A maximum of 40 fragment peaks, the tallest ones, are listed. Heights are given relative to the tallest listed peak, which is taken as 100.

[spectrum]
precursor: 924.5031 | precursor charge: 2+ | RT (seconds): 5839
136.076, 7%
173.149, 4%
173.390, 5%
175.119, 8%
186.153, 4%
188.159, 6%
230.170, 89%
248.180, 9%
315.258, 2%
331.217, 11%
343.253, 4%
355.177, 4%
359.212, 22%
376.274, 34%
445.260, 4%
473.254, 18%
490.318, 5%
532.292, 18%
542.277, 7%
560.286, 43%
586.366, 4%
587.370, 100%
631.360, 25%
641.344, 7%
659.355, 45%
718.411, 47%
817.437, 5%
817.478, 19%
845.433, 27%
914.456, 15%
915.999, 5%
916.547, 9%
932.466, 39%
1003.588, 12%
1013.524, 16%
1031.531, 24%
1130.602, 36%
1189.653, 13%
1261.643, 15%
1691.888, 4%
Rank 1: [TMT6plex]-ENSVWSVVMPNK[TMT6plex] - 0.99
Modified residues: a TMT 6/10/11-plex tag on the N-terminus and a TMT 6/10/11-plex tag on K12
Elemental formula: C77[13C]8H136N18[15N]2O23S
Theoretical neutral mass: 1847.0017 Da
Error: -5.4 ppm
Backbone bonds with an ion: 11 of 11
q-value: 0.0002
From protein: Very-long-chain (3R)-3-hydroxyacyl-CoA dehydratase (Hacd1, Q9VKD2)
Location: 184-195
Organism: Drosophila melanogaster
Order not shown by the fragments: none
Fragment annotation: y(1) 376.274, y(2) 490.318, y(3) 587.370, y(4) 718.411, y(5) 817.478, y(6) 916.547, y(8) 1189.653, b(1) 359.212, b(2) 473.254, b(3) 560.286, b(4) 659.355, b(5) 845.433, b(6) 932.466, b(7) 1031.531, b(8) 1130.602, b(9) 1261.643, b(3)-H2O 542.277, b(4)-H2O 641.344, b(6)-H2O 914.456, b(7)-H2O 1013.524, a(1) 331.217, a(2) 445.260, a(3) 532.292, a(4) 631.360, a(5) 817.437, precursor-NH3^2 915.999, intact tag 230.170

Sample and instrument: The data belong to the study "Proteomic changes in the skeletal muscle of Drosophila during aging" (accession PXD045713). The sample comes from Drosophila melanogaster. Sample details: run type: fraction series; strain: w1118; material: thorax (skeletal muscle), male; mixed conditions: age 1 week and 8 weeks; fraction: 2. Proteins were cut into peptides with trypsin. The mass spectrometer used was Orbitrap Fusion, with HCD as the fragmentation method.